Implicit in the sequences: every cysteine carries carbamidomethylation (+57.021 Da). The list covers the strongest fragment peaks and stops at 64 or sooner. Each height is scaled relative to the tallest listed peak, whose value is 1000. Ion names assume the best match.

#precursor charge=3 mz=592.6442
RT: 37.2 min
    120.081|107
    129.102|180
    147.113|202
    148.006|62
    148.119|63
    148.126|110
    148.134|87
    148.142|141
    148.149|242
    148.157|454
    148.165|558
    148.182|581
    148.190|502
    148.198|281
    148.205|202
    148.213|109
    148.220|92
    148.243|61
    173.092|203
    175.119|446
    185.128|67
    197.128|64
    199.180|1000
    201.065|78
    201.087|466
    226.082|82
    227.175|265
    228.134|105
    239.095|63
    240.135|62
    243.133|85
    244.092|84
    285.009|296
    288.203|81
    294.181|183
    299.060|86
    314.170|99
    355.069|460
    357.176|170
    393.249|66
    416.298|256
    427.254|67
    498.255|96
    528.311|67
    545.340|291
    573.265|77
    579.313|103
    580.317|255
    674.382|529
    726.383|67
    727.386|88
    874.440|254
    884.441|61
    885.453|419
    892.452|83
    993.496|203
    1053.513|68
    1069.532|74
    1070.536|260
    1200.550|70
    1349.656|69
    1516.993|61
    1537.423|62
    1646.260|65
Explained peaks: 175.119: y1 | 288.203: y2 | 416.298: y3 | 545.340: y4 | 674.382: y5 | 892.452: y6 | 993.496: y7 | 1349.656: y10 | 227.175: b2 | 427.254: b4 | 528.311: y4-17 | 874.440: y6-18 | 199.180: a2 | 314.170: internal-IAE | 357.176: internal-ELN
ID: IIAELNETW(+31.99)EEKLR
Probability: 0.90
Not ruled out: none in contention
Mods: dioxidation on W9 | Share of listed intensity explained: 32% | Bond coverage: 9 of 13 | Measured neutral mass: 1774.911 Da

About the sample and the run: Sample organism: Homo sapiens. Recorded for this sample: material: purified recombinant KIF1C-GFP with PTPN21 FERM domain; treatment: PTPN21 FERM domain; salt: 150 mM NaCl. Digested with trypsin. Spectra from Orbitrap Fusion.